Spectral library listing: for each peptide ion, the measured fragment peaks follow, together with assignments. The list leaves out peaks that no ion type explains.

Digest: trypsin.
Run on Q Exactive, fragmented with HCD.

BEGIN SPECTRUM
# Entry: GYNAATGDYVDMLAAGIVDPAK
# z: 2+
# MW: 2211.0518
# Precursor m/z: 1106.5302
(158.092, 8) <internal NA-CO>
(186.086, 16) <internal NA>
(193.096, 15) <a2>
(221.091, 21) <b2>
(257.123, 12) <internal NAA>
(278.112, 7) <internal YN>
(315.201, 88) <y3>
(335.133, 56) <b3>
(378.176, 15) <a4>
(406.170, 51) <b4>
(430.228, 44) <y4>
(449.213, 16) <a5>
(460.181, 22) <b5-NH3>
(477.206, 32) <b5>
(529.296, 36) <y5>
(550.261, 8) <a6>
(560.240, 15) <b6-H2O>
(561.229, 20) <b6-NH3>
(578.254, 23) <b6>
(642.380, 15) <y6>
(699.401, 60) <y7>
(732.290, 10) <b8-H2O>
(733.274, 9) <b8-NH3>
(750.299, 11) <b8>
(770.437, 55) <y8>
(841.474, 70) <y9>
(895.354, 13) <b9-H2O>
(896.345, 12) <b9-NH3>
(913.361, 11) <b9>
(954.557, 33) <y10>
(1085.598, 32) <y11>
(1200.623, 86) <y12>
(1299.690, 64) <y13>
(1462.753, 43) <y14>
(1577.786, 27) <y15>
(1634.806, 92) <y16>
(1735.850, 100) <y17>
(1806.884, 37) <y18>
END SPECTRUM
Confidence in the match: 99%